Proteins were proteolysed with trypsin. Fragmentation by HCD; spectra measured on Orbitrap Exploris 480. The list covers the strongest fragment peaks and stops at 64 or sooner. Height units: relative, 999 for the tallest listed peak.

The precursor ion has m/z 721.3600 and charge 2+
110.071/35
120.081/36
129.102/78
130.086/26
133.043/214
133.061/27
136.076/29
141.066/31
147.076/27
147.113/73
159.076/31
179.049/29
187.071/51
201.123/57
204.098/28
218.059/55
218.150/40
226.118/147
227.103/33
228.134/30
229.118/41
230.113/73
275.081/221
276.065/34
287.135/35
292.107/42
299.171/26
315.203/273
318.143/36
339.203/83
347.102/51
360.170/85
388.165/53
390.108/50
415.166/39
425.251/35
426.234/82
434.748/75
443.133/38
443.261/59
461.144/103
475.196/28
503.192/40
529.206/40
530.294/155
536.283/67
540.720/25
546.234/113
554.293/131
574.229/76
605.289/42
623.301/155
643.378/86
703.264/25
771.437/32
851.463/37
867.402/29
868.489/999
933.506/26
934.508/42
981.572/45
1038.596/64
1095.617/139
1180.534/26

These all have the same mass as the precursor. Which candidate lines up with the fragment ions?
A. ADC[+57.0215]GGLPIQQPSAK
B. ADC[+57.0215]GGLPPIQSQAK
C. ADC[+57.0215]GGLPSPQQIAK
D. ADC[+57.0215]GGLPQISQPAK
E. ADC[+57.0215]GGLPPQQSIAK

The answer is ADC[+57.0215]GGLPQISQPAK, option D. b and y ions matched to peaks: 13 for A, 12 for B, 12 for C, 16 for D and 12 for E.

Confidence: very strong, 99%
Interpreted peaks:
mz,ion
129.102,y1-H2O
130.086,y1-NH3
133.043,Imm-C(cam)
147.113,y1
159.076,a2
187.071,b2
201.123,y2-NH3
218.059,internal C[+57.0215]G
218.150,y2
226.118,internal PQ
228.134,internal GGL
275.081,internal C[+57.0215]GG
276.065,internal DC[+57.0215]
315.203,y3
339.203,internal LPQ
347.102,b3
388.165,internal C[+57.0215]GGL
390.108,internal DC[+57.0215]GG
425.251,y4-H2O
426.234,y4-NH3
434.748,y8++
443.133,b5-H2O
443.261,y4
461.144,b5
530.294,y5
546.234,a6
554.293,internal PQISQ
574.229,b6
643.378,y6
771.437,y7
851.463,y8-NH3
868.489,y8
981.572,y9
1038.596,y10
1095.617,y11